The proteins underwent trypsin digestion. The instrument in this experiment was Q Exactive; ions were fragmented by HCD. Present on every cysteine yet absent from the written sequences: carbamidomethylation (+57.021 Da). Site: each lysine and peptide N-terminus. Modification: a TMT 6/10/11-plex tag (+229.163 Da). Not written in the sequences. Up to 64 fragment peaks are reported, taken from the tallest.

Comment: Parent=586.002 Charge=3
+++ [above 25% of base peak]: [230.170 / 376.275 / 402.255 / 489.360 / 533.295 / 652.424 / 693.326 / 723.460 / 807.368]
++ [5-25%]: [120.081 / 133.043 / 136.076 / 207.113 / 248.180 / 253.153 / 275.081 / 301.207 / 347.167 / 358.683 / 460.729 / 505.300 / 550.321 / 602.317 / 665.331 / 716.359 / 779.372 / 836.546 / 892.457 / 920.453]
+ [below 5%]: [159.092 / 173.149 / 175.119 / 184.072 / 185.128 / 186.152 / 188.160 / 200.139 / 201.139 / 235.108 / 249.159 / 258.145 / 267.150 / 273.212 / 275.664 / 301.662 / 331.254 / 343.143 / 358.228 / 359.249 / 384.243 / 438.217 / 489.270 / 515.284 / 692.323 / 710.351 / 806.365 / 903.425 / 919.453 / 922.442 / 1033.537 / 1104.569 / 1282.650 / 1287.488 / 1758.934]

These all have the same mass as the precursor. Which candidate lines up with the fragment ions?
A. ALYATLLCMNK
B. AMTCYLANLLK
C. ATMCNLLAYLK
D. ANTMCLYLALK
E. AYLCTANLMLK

C

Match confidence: high, 99%
Identified fragments: 133.043 is immonium C(cam) | 136.076 is immonium Y | 185.128 is LA internal | 207.113 is AY-CO internal | 230.170 is tag ion | 235.108 is AY internal | 273.212 is a1+ | 275.081 is CN internal | 301.207 is b1+ | 359.249 is y1-NH3+ | 376.275 is y1+ | 384.243 is b2-H2O+ | 402.255 is b2+ | 489.360 is y2+ | 505.300 is a3+ | 515.284 is b3-H2O+ | 533.295 is b3+ | 652.424 is y3+ | 665.331 is a4+ | 693.326 is b4+ | 723.460 is y4+ | 779.372 is a5+ | 807.368 is b5+ | 836.546 is y5+ | 892.457 is a6+ | 903.425 is b6-NH3+ | 920.453 is b6+ | 1033.537 is b7+ | 1104.569 is b8+